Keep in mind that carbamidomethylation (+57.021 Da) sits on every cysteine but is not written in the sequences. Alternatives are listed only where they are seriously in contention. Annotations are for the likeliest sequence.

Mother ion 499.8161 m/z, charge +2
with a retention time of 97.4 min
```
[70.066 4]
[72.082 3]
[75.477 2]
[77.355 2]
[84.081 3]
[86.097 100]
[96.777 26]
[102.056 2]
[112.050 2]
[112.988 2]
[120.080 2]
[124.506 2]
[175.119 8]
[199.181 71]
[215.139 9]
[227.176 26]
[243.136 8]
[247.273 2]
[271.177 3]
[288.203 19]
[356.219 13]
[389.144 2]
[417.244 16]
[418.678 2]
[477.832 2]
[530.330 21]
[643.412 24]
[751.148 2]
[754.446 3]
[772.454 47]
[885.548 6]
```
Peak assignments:
86.097  imm(L/I)
199.181  a2
772.454  y6
227.176  b2
643.412  y5
530.330  y4
288.203  y2
417.244  y3
356.219  b3
215.139  internal LE-CO
175.119  y1
243.136  internal LE
885.548  y7
754.446  y6-H2O
271.177  y2-NH3
102.056  imm(E)
Sequences that fit:
1. LLELLELR - 99%
Modifications: none; Chemical formula: C46H83N11O13; Share of listed intensity explained: 86%; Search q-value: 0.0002; Protein match: ATP phosphoribosyltransferase regulatory subunit (hisZ, O34459); Residues: 211-218; Taxon: Bacillus subtilis; Stretches of unproven order: none

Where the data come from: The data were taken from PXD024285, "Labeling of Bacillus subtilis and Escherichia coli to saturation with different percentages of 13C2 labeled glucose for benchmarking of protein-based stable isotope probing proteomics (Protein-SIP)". Species in the dataset: Escherichia coli and Bacillus subtilis subsp. subtilis 6051-HGW. The sample: strain: ATCC 6051; material: cells; medium: Bacillus minimal medium with glucose; treatment: glucose-2-13C labeling; dose: 0% 13C2 glucose (natural abundance). The digesting enzyme was trypsin. Note that the data were acquired on Q Exactive Plus with HCD fragmentation.